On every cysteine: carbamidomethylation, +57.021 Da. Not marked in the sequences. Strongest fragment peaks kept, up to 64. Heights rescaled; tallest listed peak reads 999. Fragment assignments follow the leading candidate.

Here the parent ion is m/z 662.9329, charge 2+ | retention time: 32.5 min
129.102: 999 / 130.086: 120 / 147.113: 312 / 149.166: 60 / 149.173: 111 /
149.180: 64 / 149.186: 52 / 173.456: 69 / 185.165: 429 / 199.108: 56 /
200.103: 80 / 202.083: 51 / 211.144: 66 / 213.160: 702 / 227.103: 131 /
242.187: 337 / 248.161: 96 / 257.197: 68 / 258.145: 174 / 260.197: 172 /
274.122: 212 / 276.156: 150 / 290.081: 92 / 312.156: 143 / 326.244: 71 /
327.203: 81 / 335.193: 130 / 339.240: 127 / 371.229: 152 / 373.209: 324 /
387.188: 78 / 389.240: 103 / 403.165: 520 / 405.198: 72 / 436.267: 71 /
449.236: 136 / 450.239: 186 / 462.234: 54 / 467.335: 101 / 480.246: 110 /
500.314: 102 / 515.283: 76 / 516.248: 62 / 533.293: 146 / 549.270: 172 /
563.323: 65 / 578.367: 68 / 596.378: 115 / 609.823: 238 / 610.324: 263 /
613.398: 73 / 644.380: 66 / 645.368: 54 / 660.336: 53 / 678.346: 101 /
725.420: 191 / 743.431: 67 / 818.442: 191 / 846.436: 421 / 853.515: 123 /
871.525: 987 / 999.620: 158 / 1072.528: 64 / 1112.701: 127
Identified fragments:
147.11 y1
276.16 y2
405.20 y3
533.29 y4
871.53 y7
436.27 y7(2+)
999.62 y8
500.31 y8(2+)
1112.70 y9
613.40 y10(2+)
213.16 b2
326.24 b3
129.10 y1-H2O
130.09 y1-NH3
258.15 y2-H2O
387.19 y3-H2O
515.28 y4-H2O
853.52 y7-H2O
185.17 a2
339.24 int(LKP)
467.34 int(KPIK)
596.38 int(PIKKE)
725.42 int(PIKKEE)
Possible sequences:
1. VLLKPIKKEEK (99%)
Mods: none
Theoretical neutral mass: 1323.8490 Da
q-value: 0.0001
Organism: Fusobacterium nucleatum
Neutral mass: 1323.851 Da

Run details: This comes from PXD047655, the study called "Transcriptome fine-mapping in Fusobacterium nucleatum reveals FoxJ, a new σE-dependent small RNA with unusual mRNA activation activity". Derived from Fusobacterium nucleatum subsp. nucleatum ATCC 23726. Sample conditions: strain: ATCC 23726; material: cells; genome: NZ_CP028109.1. Proteins were subjected to digestion with trypsin. The measurements used Orbitrap Fusion as the mass spectrometer and HCD for fragmentation.